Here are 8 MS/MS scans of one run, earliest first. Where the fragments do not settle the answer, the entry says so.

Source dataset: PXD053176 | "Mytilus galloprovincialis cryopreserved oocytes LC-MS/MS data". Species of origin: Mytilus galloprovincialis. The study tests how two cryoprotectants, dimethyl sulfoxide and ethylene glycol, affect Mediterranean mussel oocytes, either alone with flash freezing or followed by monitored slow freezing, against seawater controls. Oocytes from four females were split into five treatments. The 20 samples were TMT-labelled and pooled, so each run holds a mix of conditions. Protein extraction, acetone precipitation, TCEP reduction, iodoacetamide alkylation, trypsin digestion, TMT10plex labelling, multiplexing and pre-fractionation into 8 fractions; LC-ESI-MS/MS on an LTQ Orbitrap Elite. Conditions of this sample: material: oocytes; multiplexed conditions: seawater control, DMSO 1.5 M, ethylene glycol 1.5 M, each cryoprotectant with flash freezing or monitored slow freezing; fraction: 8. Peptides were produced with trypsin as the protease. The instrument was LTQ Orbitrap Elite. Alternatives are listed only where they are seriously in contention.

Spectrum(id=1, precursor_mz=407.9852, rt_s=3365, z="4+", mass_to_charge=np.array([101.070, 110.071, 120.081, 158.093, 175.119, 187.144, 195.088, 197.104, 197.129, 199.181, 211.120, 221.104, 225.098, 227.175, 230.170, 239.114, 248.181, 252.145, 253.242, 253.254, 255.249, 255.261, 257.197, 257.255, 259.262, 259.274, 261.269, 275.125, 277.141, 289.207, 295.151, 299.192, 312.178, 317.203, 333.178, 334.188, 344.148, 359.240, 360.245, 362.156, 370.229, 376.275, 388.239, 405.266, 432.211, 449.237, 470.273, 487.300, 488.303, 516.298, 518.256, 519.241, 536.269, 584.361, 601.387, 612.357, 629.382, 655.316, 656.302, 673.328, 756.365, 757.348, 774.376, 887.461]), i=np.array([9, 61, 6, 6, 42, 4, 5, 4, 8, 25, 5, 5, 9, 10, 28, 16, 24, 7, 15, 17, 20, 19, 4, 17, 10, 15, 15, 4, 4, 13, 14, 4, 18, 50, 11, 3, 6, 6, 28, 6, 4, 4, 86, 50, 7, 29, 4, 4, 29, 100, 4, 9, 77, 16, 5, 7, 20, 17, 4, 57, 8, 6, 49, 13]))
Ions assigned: 101.070 immonium Q, 110.071 immonium H, 158.093 y1-NH3, 175.119 y1, 197.104 HS-CO internal, 199.181 IL-CO internal, 211.120 TH-CO internal, 221.104 TH-H2O internal, 225.098 HS internal, 227.175 IL internal, 230.170 intact tag, 239.114 TH internal, 275.125 HH internal, 289.207 a1, 295.151 y2-NH3, 312.178 y2, 317.203 b1, 334.188 y8³⁺, 344.148 HSH-H2O internal, 360.245 a2, 362.156 HSH internal, 370.229 b2-H2O, 388.239 b2, 432.211 y3-NH3, 449.237 y3, 488.303 a3, 516.298 b3, 518.256 y4-H2O, 519.241 y4-NH3, 536.269 y4, 601.387 a4, 612.357 b4-NH3, 629.382 b4, 655.316 y5-H2O, 656.302 y5-NH3, 673.328 y5, 756.365 y6-H2O, 757.348 y6-NH3, 774.376 y6, 887.461 y7
Likeliest peptide: [+229.1629]-SAQILLTHSHHR
Probability: 99%
Elemental formula: C68[13C]4H118N23[15N]O19
Bonds covered: 11 of 11
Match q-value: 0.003
Residues the ladder does not order: none

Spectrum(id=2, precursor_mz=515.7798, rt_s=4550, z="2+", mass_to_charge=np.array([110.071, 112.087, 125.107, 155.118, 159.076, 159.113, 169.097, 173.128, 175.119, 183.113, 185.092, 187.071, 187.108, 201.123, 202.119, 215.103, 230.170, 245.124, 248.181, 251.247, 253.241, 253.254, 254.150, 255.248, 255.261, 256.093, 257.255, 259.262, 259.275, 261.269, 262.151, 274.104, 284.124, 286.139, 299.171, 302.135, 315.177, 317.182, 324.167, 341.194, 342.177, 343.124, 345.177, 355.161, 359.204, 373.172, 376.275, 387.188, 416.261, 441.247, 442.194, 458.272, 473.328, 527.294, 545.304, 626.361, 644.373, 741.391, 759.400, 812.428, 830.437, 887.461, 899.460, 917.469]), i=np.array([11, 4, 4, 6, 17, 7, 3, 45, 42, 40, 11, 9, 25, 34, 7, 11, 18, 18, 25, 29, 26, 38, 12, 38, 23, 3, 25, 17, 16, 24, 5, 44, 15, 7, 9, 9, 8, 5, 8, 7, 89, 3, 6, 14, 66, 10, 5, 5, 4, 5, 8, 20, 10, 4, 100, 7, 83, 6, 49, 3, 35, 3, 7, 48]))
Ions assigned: 112.087 immonium R-NH3, 159.076 SA internal, 159.113 VS-CO internal, 169.097 VS-H2O internal, 173.128 a2, 175.119 y1, 183.113 b2-H2O, 185.092 PS internal, 187.071 AD internal, 187.108 VS internal, 201.123 b2, 215.103 DV internal, 245.124 y2-NH3, 254.150 b3-H2O, 256.093 SAD-H2O internal, 262.151 y2, 274.104 SAD internal, 284.124 DVS-H2O internal, 286.139 ADV internal, 302.135 DVS internal, 341.194 y3-H2O, 342.177 y3-NH3, 359.204 y3, 373.172 SADV internal, 387.188 b4, 441.247 y4-NH3, 458.272 y4, 527.294 y5-H2O, 545.304 y5, 626.361 y6-H2O, 644.373 y6, 741.391 y7-H2O, 759.400 y7, 812.428 y8-H2O, 830.437 y8, 899.460 y9-H2O, 917.469 y9
Likeliest peptide: LSADVSVPSR
Probability: 99%
Elemental formula: C43H75N13O16
Bonds covered: 9 of 9
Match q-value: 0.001
Residues the ladder does not order: none

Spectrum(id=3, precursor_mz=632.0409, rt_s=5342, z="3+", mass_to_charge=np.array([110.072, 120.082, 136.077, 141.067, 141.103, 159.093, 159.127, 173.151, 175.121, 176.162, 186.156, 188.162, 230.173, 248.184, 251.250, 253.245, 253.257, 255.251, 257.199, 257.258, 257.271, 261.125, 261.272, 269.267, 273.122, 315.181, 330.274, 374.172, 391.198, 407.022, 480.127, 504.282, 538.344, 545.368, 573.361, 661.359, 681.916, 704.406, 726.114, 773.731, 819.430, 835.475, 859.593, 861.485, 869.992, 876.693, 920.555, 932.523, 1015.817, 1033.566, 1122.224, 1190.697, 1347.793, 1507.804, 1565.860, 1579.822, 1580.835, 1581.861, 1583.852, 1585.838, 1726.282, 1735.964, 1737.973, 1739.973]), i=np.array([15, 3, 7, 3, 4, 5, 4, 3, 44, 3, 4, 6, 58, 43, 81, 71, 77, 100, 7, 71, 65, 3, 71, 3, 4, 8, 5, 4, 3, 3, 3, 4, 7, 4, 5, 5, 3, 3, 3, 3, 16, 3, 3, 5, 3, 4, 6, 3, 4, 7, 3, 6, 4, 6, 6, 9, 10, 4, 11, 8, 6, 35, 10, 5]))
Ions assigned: 141.067 b2-H2O, 175.121 y1, 230.173 intact tag, 273.122 y2-NH3, 374.172 y3-NH3, 391.198 y3, 504.282 y4, 538.344 y7²⁺, 545.368 a4, 573.361 b4, 704.406 b5, 819.430 b6, 932.523 b7, 1033.566 b8, 1190.697 y8
Likeliest peptide: ASGK[+229.1629]MDLTK[+229.1629]ITDR
Probability: 90%
Elemental formula: C75[13C]8H146N20[15N]2O25S
Bonds covered: 8 of 12
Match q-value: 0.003
Residues the ladder does not order: A1-K4, T11-D12

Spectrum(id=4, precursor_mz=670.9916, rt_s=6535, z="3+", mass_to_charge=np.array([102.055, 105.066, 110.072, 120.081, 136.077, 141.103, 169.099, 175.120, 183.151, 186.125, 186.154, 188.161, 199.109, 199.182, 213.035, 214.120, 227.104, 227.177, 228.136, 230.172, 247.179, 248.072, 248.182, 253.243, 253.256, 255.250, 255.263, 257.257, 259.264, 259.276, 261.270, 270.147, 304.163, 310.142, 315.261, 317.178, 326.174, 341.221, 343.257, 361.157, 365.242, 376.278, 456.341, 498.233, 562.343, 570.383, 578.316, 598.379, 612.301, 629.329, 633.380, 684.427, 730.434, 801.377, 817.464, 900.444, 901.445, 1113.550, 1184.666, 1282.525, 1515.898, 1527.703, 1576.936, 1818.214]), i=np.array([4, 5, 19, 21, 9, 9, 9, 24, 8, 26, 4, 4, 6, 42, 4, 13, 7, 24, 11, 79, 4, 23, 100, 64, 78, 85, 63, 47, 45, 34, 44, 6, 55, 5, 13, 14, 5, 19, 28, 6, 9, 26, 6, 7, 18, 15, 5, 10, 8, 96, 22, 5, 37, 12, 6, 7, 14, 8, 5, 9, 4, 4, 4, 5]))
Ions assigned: 102.055 immonium E, 120.081 immonium F, 230.172 intact tag, 248.072 b2, 361.157 b3, 376.278 y1, 562.343 y3, 633.380 y4, 730.434 y5, 817.464 y6
Likeliest peptide: SC[+57.0215]IMNPETNFSPAGEK[+229.1629]
Probability: 90%
Elemental formula: C82[13C]4H136N21[15N]O29S2
Bonds covered: 7 of 15
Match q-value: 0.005
Residues the ladder does not order: S1-C2, M4-F10, G14-E15

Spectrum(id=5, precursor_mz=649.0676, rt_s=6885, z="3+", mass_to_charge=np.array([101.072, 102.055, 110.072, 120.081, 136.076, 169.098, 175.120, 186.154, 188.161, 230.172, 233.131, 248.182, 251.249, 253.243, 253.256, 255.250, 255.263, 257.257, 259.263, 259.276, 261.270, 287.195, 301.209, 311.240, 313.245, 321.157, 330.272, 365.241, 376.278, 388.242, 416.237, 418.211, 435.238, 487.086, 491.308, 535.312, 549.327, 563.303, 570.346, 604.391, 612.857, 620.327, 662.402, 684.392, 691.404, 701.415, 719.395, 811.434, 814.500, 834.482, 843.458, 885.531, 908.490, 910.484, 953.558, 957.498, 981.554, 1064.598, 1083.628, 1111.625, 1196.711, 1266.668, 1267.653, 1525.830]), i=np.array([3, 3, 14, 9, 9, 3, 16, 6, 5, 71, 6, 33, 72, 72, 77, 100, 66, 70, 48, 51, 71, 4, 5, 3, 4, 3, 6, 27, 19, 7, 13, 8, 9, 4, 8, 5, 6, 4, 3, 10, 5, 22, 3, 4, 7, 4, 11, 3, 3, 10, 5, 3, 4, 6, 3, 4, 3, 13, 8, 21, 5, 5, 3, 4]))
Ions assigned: 101.072 a1, 102.055 immonium E, 230.172 intact tag, 376.278 y1, 491.308 y2, 570.346 b3-NH3, 604.391 y3, 662.402 b10-H2O²⁺, 684.392 b4-NH3, 701.415 b4, 814.500 b5, 834.482 y5, 885.531 b6
Likeliest peptide: QTK[+229.1629]NIALITEIDK[+229.1629]
Probability: 70%
Lower-ranked matches: another sequence or form (prob. 30%)

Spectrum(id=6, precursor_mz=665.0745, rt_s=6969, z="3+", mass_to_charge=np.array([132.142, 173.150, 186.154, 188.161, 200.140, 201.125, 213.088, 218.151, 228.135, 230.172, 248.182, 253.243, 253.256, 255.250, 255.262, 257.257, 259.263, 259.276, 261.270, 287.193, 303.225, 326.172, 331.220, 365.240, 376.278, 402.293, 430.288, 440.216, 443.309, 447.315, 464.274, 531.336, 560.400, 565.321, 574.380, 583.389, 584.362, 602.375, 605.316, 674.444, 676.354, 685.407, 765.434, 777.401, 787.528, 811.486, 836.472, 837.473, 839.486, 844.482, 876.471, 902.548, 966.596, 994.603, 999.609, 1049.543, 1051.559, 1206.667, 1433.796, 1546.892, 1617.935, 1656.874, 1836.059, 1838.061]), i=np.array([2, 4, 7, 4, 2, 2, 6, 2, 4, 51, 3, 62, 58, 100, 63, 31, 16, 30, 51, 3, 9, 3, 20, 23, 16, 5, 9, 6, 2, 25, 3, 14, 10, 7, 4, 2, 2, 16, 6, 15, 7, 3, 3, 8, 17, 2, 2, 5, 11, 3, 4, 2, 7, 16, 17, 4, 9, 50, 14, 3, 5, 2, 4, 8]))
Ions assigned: 230.172 intact tag, 376.278 y1, 430.288 y2-NH3, 447.315 y2, 560.400 y3, 674.444 y4, 787.528 y5, 1206.667 b8, 1433.796 b10, 1546.892 b11, 1617.935 b12
Likeliest peptide: [+229.1629]-NFNILDFIINLAK[+229.1629]
Probability: 99%
Elemental formula: C89[13C]8H155N19[15N]2O23
Bonds covered: 5 of 12
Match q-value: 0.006
Residues the ladder does not order: N1-I8

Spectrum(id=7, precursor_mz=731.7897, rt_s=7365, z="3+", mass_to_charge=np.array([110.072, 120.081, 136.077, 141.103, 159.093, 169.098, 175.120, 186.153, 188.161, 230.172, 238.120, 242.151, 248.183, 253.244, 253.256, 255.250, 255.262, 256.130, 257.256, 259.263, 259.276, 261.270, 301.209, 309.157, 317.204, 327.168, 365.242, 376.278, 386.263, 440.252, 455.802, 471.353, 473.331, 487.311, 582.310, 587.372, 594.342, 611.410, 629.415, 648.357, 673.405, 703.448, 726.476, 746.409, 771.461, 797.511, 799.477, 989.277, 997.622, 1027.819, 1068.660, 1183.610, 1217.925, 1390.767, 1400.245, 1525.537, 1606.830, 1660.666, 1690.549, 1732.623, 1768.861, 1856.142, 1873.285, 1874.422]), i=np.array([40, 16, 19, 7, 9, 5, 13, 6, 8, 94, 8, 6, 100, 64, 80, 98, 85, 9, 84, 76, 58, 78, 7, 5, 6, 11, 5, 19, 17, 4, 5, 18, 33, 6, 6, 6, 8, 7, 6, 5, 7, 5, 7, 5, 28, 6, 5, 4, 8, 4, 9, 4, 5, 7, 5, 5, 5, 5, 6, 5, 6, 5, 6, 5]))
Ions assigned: 230.172 intact tag, 376.278 y1, 455.802 b7²⁺, 471.353 b2, 473.331 y2, 587.372 y3, 726.476 b5, 771.461 y5, 797.511 b6, 997.622 b8, 1068.660 b9
Likeliest peptide: LK[+229.1629]PASALSALQLPSNPK[+229.1629]
Probability: 90%
Elemental formula: C94[13C]8H175N23[15N]2O27
Bonds covered: 10 of 16
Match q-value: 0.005
Residues the ladder does not order: L1-K2, P3-S5, L10-L12, P13-S14

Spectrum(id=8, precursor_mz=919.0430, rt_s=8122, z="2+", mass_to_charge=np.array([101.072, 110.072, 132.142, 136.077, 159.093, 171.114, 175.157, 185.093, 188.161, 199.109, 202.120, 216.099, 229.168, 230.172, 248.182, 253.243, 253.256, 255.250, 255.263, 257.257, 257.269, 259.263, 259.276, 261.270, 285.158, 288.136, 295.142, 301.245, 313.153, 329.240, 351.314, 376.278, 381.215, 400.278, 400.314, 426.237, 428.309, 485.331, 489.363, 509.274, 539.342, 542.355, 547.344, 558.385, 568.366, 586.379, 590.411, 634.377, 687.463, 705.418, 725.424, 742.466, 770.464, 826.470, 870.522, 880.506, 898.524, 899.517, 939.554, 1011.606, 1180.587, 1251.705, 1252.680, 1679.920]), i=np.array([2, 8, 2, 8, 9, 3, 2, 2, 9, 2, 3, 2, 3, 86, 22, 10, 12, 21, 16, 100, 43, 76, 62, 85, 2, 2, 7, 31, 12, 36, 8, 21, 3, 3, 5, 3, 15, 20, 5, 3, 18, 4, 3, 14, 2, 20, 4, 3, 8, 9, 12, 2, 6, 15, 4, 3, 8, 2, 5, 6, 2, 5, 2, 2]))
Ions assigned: 101.072 immonium Q, 136.077 immonium Y, 159.093 immonium W, 230.172 intact tag, 295.142 PSQ-H2O internal, 301.245 a1, 313.153 PSQ internal, 329.240 b1, 376.278 y1, 400.314 a2, 426.237 PSQI internal, 428.309 b2, 485.331 b3, 539.342 y2, 558.385 a4, 568.366 b4-H2O, 586.379 b4, 725.424 y3, 742.466 a6, 770.464 b6, 826.470 y4, 880.506 b7-H2O, 898.524 b7, 939.554 y5, 1011.606 b8, 1251.705 y8
Likeliest peptide: [+229.1629]-VVGTPSQITWYK[+229.1629]
Probability: 75%
Lower-ranked matches: another sequence or form (prob. 25%)